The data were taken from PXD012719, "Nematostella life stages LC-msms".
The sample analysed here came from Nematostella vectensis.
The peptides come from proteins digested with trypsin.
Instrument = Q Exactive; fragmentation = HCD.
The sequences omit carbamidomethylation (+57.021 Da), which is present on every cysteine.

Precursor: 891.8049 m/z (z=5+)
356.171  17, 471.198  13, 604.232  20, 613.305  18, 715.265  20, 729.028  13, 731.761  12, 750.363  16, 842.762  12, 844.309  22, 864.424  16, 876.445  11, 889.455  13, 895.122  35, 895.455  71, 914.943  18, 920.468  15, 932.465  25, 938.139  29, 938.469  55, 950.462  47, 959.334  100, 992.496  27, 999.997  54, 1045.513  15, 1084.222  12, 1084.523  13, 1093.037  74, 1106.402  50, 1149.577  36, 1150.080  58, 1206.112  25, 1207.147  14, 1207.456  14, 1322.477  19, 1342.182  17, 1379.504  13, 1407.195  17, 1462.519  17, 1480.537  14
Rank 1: AHFDEDEDFTDGTYEGTNLLWVATHEFGHSLGLHHSDVR
Posterior probability: 0.99
Other possibilities: n/a
PTMs: none
Formula: C197H276N54O66
Monoisotopic mass: 4453.9901 Da
Explained intensity: 88%
Bond coverage: 22 of 38
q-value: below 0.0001
Residues the ladder does not order: A1-F3, E5-D6, G16-N18, H25-L31, G32-L33, H35-R39
Ion assignments: 356.171 [b3] | 471.198 [b4] | 604.232 [b10 2+] | 613.305 [y5] | 715.265 [b6] | 729.028 [y19 3+] | 750.363 [y6] | 844.309 [b7] | 864.424 [y15 2+] | 895.122 [y24 3+] | 895.455 [y24 3+ M+1] | 914.943 [y16 2+] | 920.468 [y8] | 938.139 [y25 3+] | 938.469 [y25 3+ M+1] | 950.462 [y17 2+] | 959.334 [b8] | 992.496 [y26 3+] | 999.997 [y18 2+] | 1084.523 [y19-NH3 2+] | 1093.037 [y19 2+] | 1106.402 [b9] | 1149.577 [y20 2+] | 1150.080 [y20 2+ M+1] | 1206.112 [y21 2+] | 1207.456 [b10] | 1322.477 [b11] | 1342.182 [y24 2+] | 1379.504 [b12] | 1462.519 [b13-H2O] | 1480.537 [b13]